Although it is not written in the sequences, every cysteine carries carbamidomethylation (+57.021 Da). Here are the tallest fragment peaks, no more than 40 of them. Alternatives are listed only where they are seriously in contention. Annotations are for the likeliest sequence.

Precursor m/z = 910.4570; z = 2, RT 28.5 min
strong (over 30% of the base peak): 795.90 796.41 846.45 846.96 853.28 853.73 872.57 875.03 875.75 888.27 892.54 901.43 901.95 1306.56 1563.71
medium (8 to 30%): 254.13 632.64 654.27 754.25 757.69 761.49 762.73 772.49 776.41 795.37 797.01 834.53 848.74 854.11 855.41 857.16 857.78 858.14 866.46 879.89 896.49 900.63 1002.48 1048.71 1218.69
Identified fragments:
ion	m/z
y5	632.64
y11^2	654.27
b7-H2O	754.25
y6	761.49
b7	772.49
y15^2	846.45
b8-H2O	855.41
prec-H2O^2	901.43
y9	1048.71
y11	1306.56
y14	1563.71
Proposed sequence: KKAGEEETSVEQLSER, 90%
Formula: C74H126N22O31; Mass error: +1.9 ppm; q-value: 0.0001; Observed mass: 1818.899 Da

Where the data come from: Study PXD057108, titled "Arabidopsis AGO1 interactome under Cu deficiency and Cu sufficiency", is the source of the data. This sample is of Arabidopsis thaliana origin. The sample: strain: Col-0; material: seedlings; time: 12 days growth; extract: Strep-Tactin affinity purification of TST-AGO1 complexes. Protein cleavage by trypsin. The measurements used Orbitrap Fusion as the mass spectrometer and CID for fragmentation. The fragment scans are low resolution (about ±0.5 m/z).